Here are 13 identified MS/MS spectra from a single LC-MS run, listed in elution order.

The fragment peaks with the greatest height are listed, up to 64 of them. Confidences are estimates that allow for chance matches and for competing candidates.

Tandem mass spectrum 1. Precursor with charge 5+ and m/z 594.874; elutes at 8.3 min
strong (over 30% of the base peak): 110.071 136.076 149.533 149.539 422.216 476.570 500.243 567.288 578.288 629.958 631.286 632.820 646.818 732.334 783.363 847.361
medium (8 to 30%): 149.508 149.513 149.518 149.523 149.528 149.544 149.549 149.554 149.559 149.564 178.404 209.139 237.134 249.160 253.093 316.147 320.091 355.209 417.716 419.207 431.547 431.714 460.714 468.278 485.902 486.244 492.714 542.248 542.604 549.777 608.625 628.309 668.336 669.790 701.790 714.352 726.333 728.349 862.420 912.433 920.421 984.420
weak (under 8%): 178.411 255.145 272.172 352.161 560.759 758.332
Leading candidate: [TMTpro]-YC[Carbamidomethyl]PHHVGHYLGM[Oxidation]DVHDTPDM[Oxidation]PR
Reliability: 0.99
PTMs: a TMTpro tag on the N-terminus, carbamidomethylation on C2, oxidation on M12 and oxidation on M20
Cleavages seen: 17 of 21
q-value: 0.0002
Protein's organism: Homo sapiens
Measured neutral mass: 2969.334 Da
Peak annotations:
  110.071 imm(H)
  136.076 imm(Y)
  209.139 int(HV-CO)
  237.134 int(HV)
  253.093 int(HD)
  255.145 y2-NH3
  272.172 y2
  316.147 y5++
  320.091 int(GM[Oxidation]D)
  352.161 int(DVH)
  355.209 y3-CH4SO
  419.207 y3
  431.547 b8+++
  431.714 b4++
  460.714 y8-CH4SO++
  468.278 b1
  485.902 b9+++
  492.714 y8++
  500.243 b5++
  542.248 y9++
  542.604 b11+++
  549.777 b6++
  567.288 y5-CH4SO
  578.288 b7++
  628.309 b2
  629.958 b13+++
  631.286 y5
  646.818 b8++
  668.336 y6-CH4SO
  669.790 y12-CH4SO++
  701.790 y12++
  726.333 y13-CH4SO++
  728.349 b9++
  732.334 y6
  758.332 y13++
  783.363 y7-CH4SO
  847.361 y7
  862.420 b4
  920.421 y8-CH4SO
  984.420 y8

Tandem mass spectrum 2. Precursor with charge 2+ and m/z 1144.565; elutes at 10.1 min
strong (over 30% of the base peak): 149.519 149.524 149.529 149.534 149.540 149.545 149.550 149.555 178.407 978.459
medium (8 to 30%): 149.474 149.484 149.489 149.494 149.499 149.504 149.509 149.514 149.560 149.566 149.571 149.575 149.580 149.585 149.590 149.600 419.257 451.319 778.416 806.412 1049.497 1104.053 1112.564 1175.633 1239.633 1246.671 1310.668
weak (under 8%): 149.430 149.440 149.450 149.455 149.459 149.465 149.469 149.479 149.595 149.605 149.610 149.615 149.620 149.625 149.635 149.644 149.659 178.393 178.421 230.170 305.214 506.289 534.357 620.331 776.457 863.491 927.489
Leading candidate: [TMTpro]-NSGGWGDAPSQSNQM[Oxidation]K[TMTpro]
Reliability: 0.90
PTMs: a TMTpro tag on the N-terminus, oxidation on M15 and a TMTpro tag on K16
Cleavages seen: 8 of 15
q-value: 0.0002
Protein's organism: Homo sapiens
Measured neutral mass: 2287.115 Da
Peak annotations:
  305.214 whole tag
  419.257 b1
  451.319 y1
  506.289 b2
  534.357 y2-CH4SO
  620.331 b4
  776.457 y4-CH4SO
  778.416 a5
  806.412 b5
  863.491 y5-CH4SO
  927.489 y5
  978.459 b7
  1049.497 b8
  1112.564 p-CH4SO++
  1175.633 y8-CH4SO
  1239.633 y8
  1246.671 y9-CH4SO
  1310.668 y9

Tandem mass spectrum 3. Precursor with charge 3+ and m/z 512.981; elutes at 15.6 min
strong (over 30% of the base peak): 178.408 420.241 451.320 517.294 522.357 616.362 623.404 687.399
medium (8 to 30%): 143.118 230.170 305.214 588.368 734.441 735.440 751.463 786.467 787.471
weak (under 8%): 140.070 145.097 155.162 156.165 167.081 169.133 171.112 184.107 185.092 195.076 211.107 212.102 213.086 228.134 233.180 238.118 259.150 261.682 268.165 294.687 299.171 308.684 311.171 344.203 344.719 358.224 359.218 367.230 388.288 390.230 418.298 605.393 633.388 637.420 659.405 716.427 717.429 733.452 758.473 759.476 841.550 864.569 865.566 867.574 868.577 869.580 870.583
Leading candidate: [TMTpro]-DPVAVQTAK[TMTpro]
Reliability: 0.99
PTMs: a TMTpro tag on the N-terminus and a TMTpro tag on K9
Cleavages seen: 8 of 8
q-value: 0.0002
Protein's organism: Homo sapiens
Measured neutral mass: 1535.921 Da
Peak annotations:
  143.118 int(VA-CO)
  171.112 int(VA)
  228.134 int(VQ)
  261.682 y2++
  268.165 int(PVA)
  299.171 int(AVQ)
  305.214 whole tag
  367.230 y4-H2O++
  420.241 b1
  451.320 y1
  517.294 b2
  522.357 y2
  588.368 a3
  605.393 y3-H2O
  616.362 b3
  623.404 y3
  659.405 a4
  687.399 b4
  733.452 y4-H2O
  734.441 y4-NH3
  751.463 y4
  758.473 a5
  786.467 b5

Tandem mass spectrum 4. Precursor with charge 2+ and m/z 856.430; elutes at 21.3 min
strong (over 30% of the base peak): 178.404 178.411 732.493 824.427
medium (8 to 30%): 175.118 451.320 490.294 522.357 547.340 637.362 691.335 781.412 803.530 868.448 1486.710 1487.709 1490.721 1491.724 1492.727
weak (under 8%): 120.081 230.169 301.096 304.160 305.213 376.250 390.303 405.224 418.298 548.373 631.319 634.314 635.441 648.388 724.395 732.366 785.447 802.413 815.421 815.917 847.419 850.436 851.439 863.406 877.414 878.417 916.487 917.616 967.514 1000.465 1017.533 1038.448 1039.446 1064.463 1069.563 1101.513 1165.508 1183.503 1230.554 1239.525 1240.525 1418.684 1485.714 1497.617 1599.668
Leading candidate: [TMTpro]-LETHMTPEM[Oxidation]FR
Reliability: 0.90
PTMs: a TMTpro tag on the N-terminus and oxidation on M9
Cleavages seen: 7 of 10
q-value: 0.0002
Protein's organism: Homo sapiens
Measured neutral mass: 1710.845 Da
Peak annotations:
  120.081 imm(F)
  175.118 y1
  305.213 whole tag
  390.303 a1
  405.224 y3-CH4SO
  418.298 b1
  547.340 b2
  631.319 y5-CH4SO
  648.388 b3
  732.366 y6-CH4SO
  785.447 b4
  824.427 p-CH4SO++
  847.419 p-H2O++
  863.406 y7-CH4SO
  916.487 b5
  1000.465 y8-CH4SO
  1017.533 b6
  1064.463 y8
  1101.513 y9-CH4SO
  1165.508 y9
  1230.554 y10-CH4SO

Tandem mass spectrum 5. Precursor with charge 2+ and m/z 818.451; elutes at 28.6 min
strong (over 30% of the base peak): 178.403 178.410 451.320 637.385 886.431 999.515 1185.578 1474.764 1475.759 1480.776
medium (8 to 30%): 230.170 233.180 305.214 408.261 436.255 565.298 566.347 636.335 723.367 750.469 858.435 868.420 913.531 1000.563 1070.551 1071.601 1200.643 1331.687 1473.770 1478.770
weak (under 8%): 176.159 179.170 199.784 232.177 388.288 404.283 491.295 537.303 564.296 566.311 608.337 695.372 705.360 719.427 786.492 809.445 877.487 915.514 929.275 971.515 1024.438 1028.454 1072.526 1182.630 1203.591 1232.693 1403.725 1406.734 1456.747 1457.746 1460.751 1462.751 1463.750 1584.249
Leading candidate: [TMTpro]-MEASYLADK[TMTpro]
Reliability: 0.99
PTMs: a TMTpro tag on the N-terminus and a TMTpro tag on K9
Cleavages seen: 8 of 8
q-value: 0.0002
Protein's organism: Homo sapiens
Measured neutral mass: 1634.887 Da
Peak annotations:
  305.214 whole tag
  408.261 a1
  436.255 b1
  451.320 y1
  537.303 a2
  565.298 b2
  566.347 y2
  608.337 a3
  636.335 b3
  637.385 y3
  695.372 a4
  705.360 b4-H2O
  723.367 b4
  750.469 y4
  809.445 p-H2O++
  858.435 a5
  868.420 b5-H2O
  886.431 b5
  913.531 y5
  971.515 a6
  999.515 b6
  1000.563 y6
  1070.551 b7
  1071.601 y7
  1182.630 y8-H2O
  1185.578 b8
  1200.643 y8

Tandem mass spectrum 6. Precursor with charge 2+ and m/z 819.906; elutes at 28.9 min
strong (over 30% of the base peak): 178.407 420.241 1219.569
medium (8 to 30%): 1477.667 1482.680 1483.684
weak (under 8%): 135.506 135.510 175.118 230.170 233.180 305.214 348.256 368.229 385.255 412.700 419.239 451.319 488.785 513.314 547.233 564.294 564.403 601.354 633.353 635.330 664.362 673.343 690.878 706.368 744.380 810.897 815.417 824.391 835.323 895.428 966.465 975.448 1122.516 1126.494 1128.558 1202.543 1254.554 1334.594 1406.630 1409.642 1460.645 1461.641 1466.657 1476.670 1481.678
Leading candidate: [TMTpro]-DPFC[Carbamidomethyl]AAC[Carbamidomethyl]QPLR
Reliability: 0.99
PTMs: a TMTpro tag on the N-terminus, carbamidomethylation on C4 and carbamidomethylation on C7
Cleavages seen: 9 of 10
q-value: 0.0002
Protein's organism: Homo sapiens
Measured neutral mass: 1637.797 Da
Peak annotations:
  175.118 y1
  305.214 whole tag
  368.229 y3-NH3
  385.255 y3
  420.241 b1
  513.314 y4
  547.233 int(PFC[Carbamidomethyl]AA)
  664.362 b3
  673.343 y5
  744.380 y6
  810.897 p-H2O++
  815.417 y7
  824.391 b4
  895.428 b5
  966.465 b6
  975.448 y8
  1122.516 y9
  1126.494 b7
  1202.543 y10-NH3
  1219.569 y10
  1254.554 b8

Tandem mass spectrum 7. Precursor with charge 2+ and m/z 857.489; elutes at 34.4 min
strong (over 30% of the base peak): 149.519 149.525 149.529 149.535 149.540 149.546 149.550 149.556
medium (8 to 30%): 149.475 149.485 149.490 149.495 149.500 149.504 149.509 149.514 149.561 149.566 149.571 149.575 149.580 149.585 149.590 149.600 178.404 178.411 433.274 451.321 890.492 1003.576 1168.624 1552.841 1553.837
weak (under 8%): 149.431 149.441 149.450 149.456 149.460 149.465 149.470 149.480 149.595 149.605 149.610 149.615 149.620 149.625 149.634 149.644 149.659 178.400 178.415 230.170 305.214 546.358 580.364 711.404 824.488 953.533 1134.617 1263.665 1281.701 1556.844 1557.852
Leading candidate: [TMTpro]-QLSQELMEK[TMTpro]
Reliability: 0.90
PTMs: a TMTpro tag on the N-terminus and a TMTpro tag on K9
Cleavages seen: 7 of 8
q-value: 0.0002
Protein's organism: Homo sapiens
Measured neutral mass: 1712.963 Da
Peak annotations:
  305.214 whole tag
  433.274 b1
  451.321 y1
  546.358 b2
  580.364 y2
  711.404 y3
  824.488 y4
  890.492 b5
  953.533 y5
  1003.576 b6
  1134.617 b7
  1168.624 y7
  1263.665 b8
  1281.701 y8

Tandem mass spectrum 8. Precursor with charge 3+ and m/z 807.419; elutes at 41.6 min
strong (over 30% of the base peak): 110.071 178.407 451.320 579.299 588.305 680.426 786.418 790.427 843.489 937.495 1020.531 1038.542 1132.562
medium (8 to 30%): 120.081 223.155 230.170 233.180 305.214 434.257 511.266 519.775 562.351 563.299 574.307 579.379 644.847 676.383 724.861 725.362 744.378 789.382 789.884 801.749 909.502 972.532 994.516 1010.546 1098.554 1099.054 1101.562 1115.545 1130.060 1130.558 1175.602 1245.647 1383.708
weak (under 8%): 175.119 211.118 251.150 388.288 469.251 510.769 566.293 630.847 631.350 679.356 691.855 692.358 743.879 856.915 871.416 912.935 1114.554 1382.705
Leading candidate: [TMTpro]-EELNFTHIC[Carbamidomethyl]EYTQK[TMTpro]
Reliability: 0.99
PTMs: a TMTpro tag on the N-terminus, carbamidomethylation on C9 and a TMTpro tag on K14
Cleavages seen: 13 of 13
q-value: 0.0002
Protein's organism: Homo sapiens
Measured neutral mass: 2419.235 Da
Peak annotations:
  110.071 imm(H)
  120.081 imm(F)
  223.155 int(HI-CO)
  251.150 int(HI)
  305.214 whole tag
  434.257 b1
  451.320 y1
  562.351 y2-NH3
  563.299 b2
  579.299 b7-H2O++
  579.379 y2
  588.305 b7++
  644.847 b8++
  676.383 b3
  680.426 y3
  691.855 y8++
  692.358 y8++ iso1
  724.861 b9++
  725.362 b9++ iso1
  789.382 b10++
  789.884 b10++ iso1
  790.427 b4
  801.749 p-NH3+++
  843.489 y4
  909.502 a5
  937.495 b5
  972.532 y5
  1010.546 a6
  1020.531 b6-H2O
  1038.542 b6
  1114.554 y6-H2O
  1115.545 y6-NH3
  1132.562 y6
  1175.602 b7
  1245.647 y7
  1382.705 y8
  1383.708 y8 iso1

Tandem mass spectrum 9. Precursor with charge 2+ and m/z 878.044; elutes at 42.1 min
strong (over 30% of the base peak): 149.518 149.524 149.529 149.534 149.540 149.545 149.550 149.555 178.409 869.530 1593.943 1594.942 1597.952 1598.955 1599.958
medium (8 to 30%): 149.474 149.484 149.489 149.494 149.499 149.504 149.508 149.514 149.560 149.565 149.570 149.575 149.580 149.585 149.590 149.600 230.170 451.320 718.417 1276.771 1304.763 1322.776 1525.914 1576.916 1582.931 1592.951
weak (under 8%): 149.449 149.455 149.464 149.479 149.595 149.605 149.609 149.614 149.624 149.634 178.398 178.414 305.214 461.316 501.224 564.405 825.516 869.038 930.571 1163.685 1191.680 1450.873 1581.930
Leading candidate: [TMTpro]-RQELVNFLK[TMTpro]
Reliability: 0.90
PTMs: a TMTpro tag on the N-terminus and a TMTpro tag on K9
Cleavages seen: 5 of 8
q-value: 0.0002
Protein's organism: Homo sapiens
Measured neutral mass: 1754.073 Da
Peak annotations:
  305.214 whole tag
  451.320 y1
  461.316 b1
  564.405 y2
  718.417 b3
  825.516 y4
  869.038 p-H2O++
  869.530 p-NH3++
  930.571 b5
  1163.685 a7
  1191.680 b7
  1276.771 a8
  1304.763 b8

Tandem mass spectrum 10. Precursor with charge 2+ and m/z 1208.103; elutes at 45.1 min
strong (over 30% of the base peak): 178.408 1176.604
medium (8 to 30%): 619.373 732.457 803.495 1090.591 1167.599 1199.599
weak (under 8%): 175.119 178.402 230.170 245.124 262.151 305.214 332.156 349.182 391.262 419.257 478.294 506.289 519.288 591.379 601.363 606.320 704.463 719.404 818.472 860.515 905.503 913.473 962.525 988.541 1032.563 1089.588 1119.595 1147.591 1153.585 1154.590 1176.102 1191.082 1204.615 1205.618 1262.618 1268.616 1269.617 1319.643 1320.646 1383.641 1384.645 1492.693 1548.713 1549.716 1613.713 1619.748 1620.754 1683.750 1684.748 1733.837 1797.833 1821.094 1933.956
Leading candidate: [TMTpro]-NSLLAGGDDDTM[Oxidation]SVISGISSR
Reliability: 0.99
PTMs: a TMTpro tag on the N-terminus and oxidation on M12
Cleavages seen: 17 of 20
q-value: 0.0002
Protein's organism: Homo sapiens
Measured neutral mass: 2414.191 Da
Peak annotations:
  175.119 y1
  245.124 y2-NH3
  262.151 y2
  305.214 whole tag
  332.156 y3-NH3
  349.182 y3
  391.262 a1
  419.257 b1
  478.294 a2
  506.289 b2
  519.288 y5
  591.379 a3
  601.363 b3-H2O
  606.320 y6
  619.373 b3
  704.463 a4
  719.404 y7
  732.457 b4
  803.495 b5
  818.472 y8
  860.515 b6
  905.503 y9
  988.541 y10-CH4SO
  1032.563 b8
  1089.588 y11-CH4SO
  1090.591 y11-CH4SO iso1
  1119.595 a9
  1147.591 b9
  1153.585 y11
  1176.102 p-CH4SO++
  1199.599 p-NH3++
  1204.615 y12-CH4SO
  1205.618 y12-CH4SO iso1
  1262.618 b10
  1268.616 y12
  1319.643 y13-CH4SO
  1320.646 y13-CH4SO iso1
  1383.641 y13
  1384.645 y13 iso1
  1492.693 b12-H2O
  1548.713 y16-CH4SO
  1619.748 y17-CH4SO
  1683.750 y17

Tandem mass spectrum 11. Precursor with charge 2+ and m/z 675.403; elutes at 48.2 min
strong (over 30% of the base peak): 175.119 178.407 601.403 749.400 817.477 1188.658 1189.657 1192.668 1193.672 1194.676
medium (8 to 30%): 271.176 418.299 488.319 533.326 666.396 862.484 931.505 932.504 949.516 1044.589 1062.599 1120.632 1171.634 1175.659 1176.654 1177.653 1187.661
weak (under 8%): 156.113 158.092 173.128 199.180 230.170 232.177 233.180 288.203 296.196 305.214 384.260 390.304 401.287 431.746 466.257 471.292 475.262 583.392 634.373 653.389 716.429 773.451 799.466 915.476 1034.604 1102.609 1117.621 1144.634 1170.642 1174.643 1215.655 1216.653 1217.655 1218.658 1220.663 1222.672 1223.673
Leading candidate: [TMTpro]-LDTDISLIR
Reliability: 0.99
PTMs: a TMTpro tag on the N-terminus
Cleavages seen: 8 of 8
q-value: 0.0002
Protein's organism: Homo sapiens
Measured neutral mass: 1348.791 Da
Peak annotations:
  158.092 y1-NH3
  175.119 y1
  271.176 y2-NH3
  288.203 y2
  305.214 whole tag
  384.260 y3-NH3
  390.304 a1
  401.287 y3
  418.299 b1
  471.292 y4-NH3
  488.319 y4
  533.326 b2
  583.392 y5-H2O
  601.403 y5
  634.373 b3
  666.396 p-H2O++
  716.429 y6
  749.400 b4
  799.466 y7-H2O
  817.477 y7
  862.484 b5
  915.476 y8-NH3
  931.505 b6-H2O
  932.504 y8
  949.516 b6
  1034.604 a7
  1044.589 b7-H2O
  1062.599 b7

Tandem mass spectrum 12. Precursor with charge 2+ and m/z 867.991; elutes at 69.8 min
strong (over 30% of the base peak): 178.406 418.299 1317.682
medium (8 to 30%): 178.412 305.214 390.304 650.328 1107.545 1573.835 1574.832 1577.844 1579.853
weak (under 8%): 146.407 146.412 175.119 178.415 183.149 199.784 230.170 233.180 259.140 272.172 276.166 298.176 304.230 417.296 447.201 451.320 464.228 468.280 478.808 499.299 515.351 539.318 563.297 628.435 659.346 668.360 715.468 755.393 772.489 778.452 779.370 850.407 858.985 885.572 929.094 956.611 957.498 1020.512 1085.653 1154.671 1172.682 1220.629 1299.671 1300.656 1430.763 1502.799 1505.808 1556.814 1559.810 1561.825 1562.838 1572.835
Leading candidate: [TMTpro]-LPLSGLAESVGMTR
Reliability: 0.99
PTMs: a TMTpro tag on the N-terminus
Cleavages seen: 12 of 13
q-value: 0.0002
Protein's organism: Homo sapiens
Measured neutral mass: 1733.967 Da
Peak annotations:
  175.119 y1
  259.140 y2-NH3
  276.166 y2
  298.176 int(PLS)
  305.214 whole tag
  390.304 a1
  418.299 b1
  447.201 y4-NH3
  464.228 y4
  468.280 int(PLSGL)
  515.351 b2
  539.318 int(PLSGLA)
  563.297 y5
  628.435 b3
  650.328 y6
  659.346 y13++
  715.468 b4
  772.489 b5
  779.370 y7
  850.407 y8
  858.985 p-H2O++
  885.572 b6
  956.611 b7
  1020.512 y10
  1085.653 b8
  1107.545 y11
  1154.671 b9-H2O
  1172.682 b9
  1220.629 y12
  1299.671 y13-H2O
  1300.656 y13-NH3
  1317.682 y13

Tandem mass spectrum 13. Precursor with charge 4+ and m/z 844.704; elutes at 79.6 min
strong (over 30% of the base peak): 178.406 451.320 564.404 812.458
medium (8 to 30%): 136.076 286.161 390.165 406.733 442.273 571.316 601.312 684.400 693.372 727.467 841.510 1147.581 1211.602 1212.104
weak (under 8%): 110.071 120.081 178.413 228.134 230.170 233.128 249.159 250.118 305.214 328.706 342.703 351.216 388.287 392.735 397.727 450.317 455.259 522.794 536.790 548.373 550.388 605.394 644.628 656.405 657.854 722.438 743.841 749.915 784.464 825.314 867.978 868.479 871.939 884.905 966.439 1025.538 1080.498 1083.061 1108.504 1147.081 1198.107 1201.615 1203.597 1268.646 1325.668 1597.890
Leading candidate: [TMTpro]-HEIQPYEIALVHWENEELNYIK[TMTpro]
Reliability: 0.99
PTMs: a TMTpro tag on the N-terminus and a TMTpro tag on K22
Cleavages seen: 19 of 21
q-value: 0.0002
Protein's organism: Homo sapiens
Measured neutral mass: 3374.787 Da
Peak annotations:
  110.071 imm(H)
  136.076 imm(Y)
  228.134 int(LN)
  286.161 b2++
  305.214 whole tag
  342.703 b3++
  390.165 int(PYE)
  397.727 b4-H2O++
  406.733 b4++
  442.273 b1
  451.320 y1
  455.259 b5++
  536.790 b6++
  564.404 y2
  571.316 b2
  601.312 b7++
  656.405 a3
  657.854 b8++
  684.400 b3
  693.372 b9++
  727.467 y3
  749.915 b10++
  784.464 a4
  812.458 b4
  841.510 y4
  867.978 b12++
  868.479 b12++ iso1
  1025.538 b14++
  1147.081 b16++
  1147.581 b16++ iso1
  1201.615 b7
  1211.602 b17++
  1212.104 b17++ iso1
  1597.890 b11

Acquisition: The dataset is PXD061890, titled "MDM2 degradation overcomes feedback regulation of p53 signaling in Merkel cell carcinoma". This sample is of Homo sapiens origin. Proteins were subjected to digestion with trypsin. MS2 spectra: HCD, acquired on Orbitrap Fusion Lumos.